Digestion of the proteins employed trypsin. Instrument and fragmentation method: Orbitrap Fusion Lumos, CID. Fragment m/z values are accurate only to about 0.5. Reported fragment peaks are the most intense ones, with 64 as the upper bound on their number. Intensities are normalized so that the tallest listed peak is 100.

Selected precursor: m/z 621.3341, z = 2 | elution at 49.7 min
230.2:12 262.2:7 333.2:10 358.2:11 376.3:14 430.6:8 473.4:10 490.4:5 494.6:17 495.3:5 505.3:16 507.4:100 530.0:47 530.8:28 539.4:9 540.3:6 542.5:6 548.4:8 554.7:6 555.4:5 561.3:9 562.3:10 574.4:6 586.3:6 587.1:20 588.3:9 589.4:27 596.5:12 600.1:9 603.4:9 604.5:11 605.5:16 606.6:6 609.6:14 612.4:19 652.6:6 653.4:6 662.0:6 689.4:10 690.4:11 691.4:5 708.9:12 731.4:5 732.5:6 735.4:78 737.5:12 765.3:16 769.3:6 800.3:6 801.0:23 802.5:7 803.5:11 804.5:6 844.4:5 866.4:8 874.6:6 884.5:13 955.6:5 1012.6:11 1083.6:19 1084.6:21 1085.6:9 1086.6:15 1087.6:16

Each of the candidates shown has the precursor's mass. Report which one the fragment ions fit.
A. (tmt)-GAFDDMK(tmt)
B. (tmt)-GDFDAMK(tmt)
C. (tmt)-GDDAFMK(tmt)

A
Matched b and y ion counts: 9 for A, 5 for B and 6 for C.

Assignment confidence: confident, 98%
Identified fragments:
m/z 358.2: b2
m/z 376.3: y1
m/z 490.4: y2-NH3
m/z 505.3: b3
m/z 507.4: y2
m/z 612.4: parent-H2O²⁺
m/z 735.4: b5
m/z 737.5: y4
m/z 866.4: b6
m/z 884.5: y5
m/z 955.6: y6